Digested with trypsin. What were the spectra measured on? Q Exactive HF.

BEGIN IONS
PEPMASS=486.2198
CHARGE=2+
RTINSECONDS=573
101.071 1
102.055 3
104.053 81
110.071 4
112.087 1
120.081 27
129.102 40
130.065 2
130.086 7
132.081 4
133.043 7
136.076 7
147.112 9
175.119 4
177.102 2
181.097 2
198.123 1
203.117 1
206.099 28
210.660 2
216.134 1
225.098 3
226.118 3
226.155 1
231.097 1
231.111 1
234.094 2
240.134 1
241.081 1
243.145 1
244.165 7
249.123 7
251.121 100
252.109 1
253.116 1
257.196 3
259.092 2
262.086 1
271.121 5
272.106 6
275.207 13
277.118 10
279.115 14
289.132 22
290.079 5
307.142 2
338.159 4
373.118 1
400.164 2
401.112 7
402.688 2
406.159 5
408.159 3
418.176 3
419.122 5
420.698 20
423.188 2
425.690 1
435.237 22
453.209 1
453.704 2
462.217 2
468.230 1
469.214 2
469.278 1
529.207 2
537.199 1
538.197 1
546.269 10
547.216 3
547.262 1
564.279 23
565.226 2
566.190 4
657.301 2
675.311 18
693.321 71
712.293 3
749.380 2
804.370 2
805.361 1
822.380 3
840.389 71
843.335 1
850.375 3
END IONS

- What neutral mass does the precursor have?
  A neutral mass of 970.425 Da follows from (m/z − 1.00728) × 2.

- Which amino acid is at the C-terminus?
  Lysine (K).

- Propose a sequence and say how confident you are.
  MFEEC[Carbamidomethyl]KK
Probability correct: 99%
Lower-ranked matches: nothing close

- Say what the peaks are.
  102.055 → imm(E)
104.053 → imm(M)
120.081 → imm(F)
129.102 → y1-H2O+
130.086 → y1-NH3+
133.043 → imm(C(cam))
147.112 → y1+
231.097 → internal-EE-CO
241.081 → internal-EE-H2O
249.123 → internal-FE-CO
251.121 → a2+
257.196 → y2-H2O+
259.092 → internal-EE
262.086 → internal-EC[Carbamidomethyl]-CO
275.207 → y2+
277.118 → internal-FE
279.115 → b2+
289.132 → internal-C[Carbamidomethyl]K
290.079 → internal-EC[Carbamidomethyl]
338.159 → y5-H2O++
400.164 → internal-EC[Carbamidomethyl]K-H2O
401.112 → internal-EEC[Carbamidomethyl]-H2O
406.159 → internal-FEE
408.159 → b3+
418.176 → internal-EC[Carbamidomethyl]K
419.122 → internal-EEC[Carbamidomethyl]
420.698 → y6++
435.237 → y3+
537.199 → b4+
546.269 → y4-H2O+
547.216 → internal-EEC[Carbamidomethyl]K
564.279 → y4+
566.190 → internal-FEEC[Carbamidomethyl]
675.311 → y5-H2O+
693.321 → y5+
822.380 → y6-H2O+
840.389 → y6+

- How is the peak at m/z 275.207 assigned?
  The annotation at m/z 275.207 is y2+, which stands for the last 2 residues (KK), charge 1+.